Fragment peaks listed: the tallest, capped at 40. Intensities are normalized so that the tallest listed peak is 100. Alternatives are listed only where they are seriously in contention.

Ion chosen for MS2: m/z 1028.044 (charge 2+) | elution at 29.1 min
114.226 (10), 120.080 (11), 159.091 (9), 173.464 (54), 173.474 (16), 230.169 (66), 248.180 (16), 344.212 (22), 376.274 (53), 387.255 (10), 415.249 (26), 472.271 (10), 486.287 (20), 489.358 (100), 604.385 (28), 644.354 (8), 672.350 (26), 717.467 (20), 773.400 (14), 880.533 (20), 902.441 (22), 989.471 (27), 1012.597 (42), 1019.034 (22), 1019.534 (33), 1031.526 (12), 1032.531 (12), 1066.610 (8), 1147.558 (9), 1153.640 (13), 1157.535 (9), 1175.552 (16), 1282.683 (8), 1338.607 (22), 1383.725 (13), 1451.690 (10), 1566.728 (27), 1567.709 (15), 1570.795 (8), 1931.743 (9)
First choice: (+229.16)-NAAGETESWYIDLK(+229.16)
How sure: 99%
Calculated mass: 2054.0726 Da | Share of listed intensity explained: 75% | Bond coverage: 12 of 13 | Measured neutral mass: 2054.073 Da
Matched peaks:
159.09: imm(W)
230.17: tag ion
344.21: b1+
376.27: y1+
387.26: a2+
415.25: b2+
486.29: b3+
489.36: y2+
604.39: y3+
644.35: a5+
672.35: b5+
717.47: y4+
773.40: b6+
880.53: y5+
902.44: b7+
989.47: b8+
1019.03: parent-H2O++
1019.53: parent-NH3++
1066.61: y6+
1147.56: a9+
1153.64: y7+
1157.54: b9-H2O+
1175.55: b9+
1282.68: y8+
1338.61: b10+
1383.73: y9+
1451.69: b11+
1566.73: b12+

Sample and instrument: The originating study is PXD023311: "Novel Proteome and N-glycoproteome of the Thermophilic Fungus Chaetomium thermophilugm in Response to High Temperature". Source organism: Thermochaetoides thermophila. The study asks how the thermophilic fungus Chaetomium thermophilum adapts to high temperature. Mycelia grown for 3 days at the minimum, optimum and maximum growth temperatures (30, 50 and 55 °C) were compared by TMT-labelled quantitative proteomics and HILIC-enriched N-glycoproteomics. The sample: strain: CGMCC 3.17990; material: mycelium; medium: CCM medium; time: 3 days growth; temperature: 30, 50 and 55 °C mixed in one TMT set; fraction: 14. Enzymatic digestion was performed using trypsin. Precursors were fragmented using HCD; instrument: Q Exactive Plus.